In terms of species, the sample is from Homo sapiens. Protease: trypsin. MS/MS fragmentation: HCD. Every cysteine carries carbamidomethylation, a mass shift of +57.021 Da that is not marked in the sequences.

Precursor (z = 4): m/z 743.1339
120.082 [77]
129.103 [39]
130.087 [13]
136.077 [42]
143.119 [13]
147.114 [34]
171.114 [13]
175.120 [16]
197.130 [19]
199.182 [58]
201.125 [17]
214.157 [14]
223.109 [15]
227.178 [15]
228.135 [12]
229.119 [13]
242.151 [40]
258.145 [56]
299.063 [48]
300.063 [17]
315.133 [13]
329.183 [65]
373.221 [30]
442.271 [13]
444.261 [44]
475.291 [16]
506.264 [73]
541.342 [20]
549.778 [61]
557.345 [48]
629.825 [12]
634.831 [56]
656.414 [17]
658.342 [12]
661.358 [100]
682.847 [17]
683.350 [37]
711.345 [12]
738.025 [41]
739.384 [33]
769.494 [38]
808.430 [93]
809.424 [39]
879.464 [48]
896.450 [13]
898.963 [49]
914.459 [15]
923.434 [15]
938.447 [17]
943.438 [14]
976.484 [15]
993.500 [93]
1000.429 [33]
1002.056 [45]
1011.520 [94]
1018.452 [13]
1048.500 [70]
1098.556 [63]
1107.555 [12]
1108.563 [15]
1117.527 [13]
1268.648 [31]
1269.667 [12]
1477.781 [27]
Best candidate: SGLAIVSQHDLDQLQADAINAFGESLQK with an M+1 precursor
P(correct): 90%
Mods: none
Elemental formula: C128H206N36O45
Theoretical neutral mass: 2967.4938 Da
Share of listed intensity explained: 43%
Bond coverage: 13 of 27
Protein match: Nuclear pore complex protein Nup205 (NUP205, Q92621)
Location: 1950-1977
Organism: Homo sapiens
Observed mass: 2968.506 Da (M+1 peak)
Residues whose order the peaks leave open: S1-L3, S7-Q13, Q15-D17, A18-I19, G23-E24, S25-Q27
Peak identities:
120.082 [77] "imm F"
129.103 [39] "y1-H2O"
130.087 [13] "y1-NH3"
136.077 [42] "?"
143.119 [13] "?"
147.114 [34] "y1"
171.114 [13] "?"
175.120 [16] "?"
197.130 [19] "?"
199.182 [58] "?"
201.125 [17] "?"
214.157 [14] "?"
223.109 [15] "?"
227.178 [15] "?"
228.135 [12] "?"
229.119 [13] "?"
242.151 [40] "internal-GLA"
258.145 [56] "b3"
299.063 [48] "?"
300.063 [17] "?"
315.133 [13] "internal-QAD"
329.183 [65] "b4"
373.221 [30] "?"
442.271 [13] "b5"
444.261 [44] "?"
475.291 [16] "y4"
506.264 [73] "?"
541.342 [20] "b6"
549.778 [61] "?"
557.345 [48] "?"
629.825 [12] "?"
634.831 [56] "?"
656.414 [17] "?"
658.342 [12] "?"
661.358 [100] "y6"
682.847 [17] "b13++"
683.350 [37] "b13++ M+1"
711.345 [12] "?"
738.025 [41] "?"
739.384 [33] "b14++"
769.494 [38] "?"
808.430 [93] "y7"
809.424 [39] "?"
879.464 [48] "y8"
896.450 [13] "b17++"
898.963 [49] "?"
914.459 [15] "?"
923.434 [15] "?"
938.447 [17] "?"
943.438 [14] "?"
976.484 [15] "y9-NH3"
993.500 [93] "y9"
1000.429 [33] "?"
1002.056 [45] "?"
1011.520 [94] "?"
1018.452 [13] "?"
1048.500 [70] "?"
1098.556 [63] "y20-NH3++"
1107.555 [12] "?"
1108.563 [15] "?"
1117.527 [13] "?"
1268.648 [31] "?"
1269.667 [12] "?"
1477.781 [27] "b14"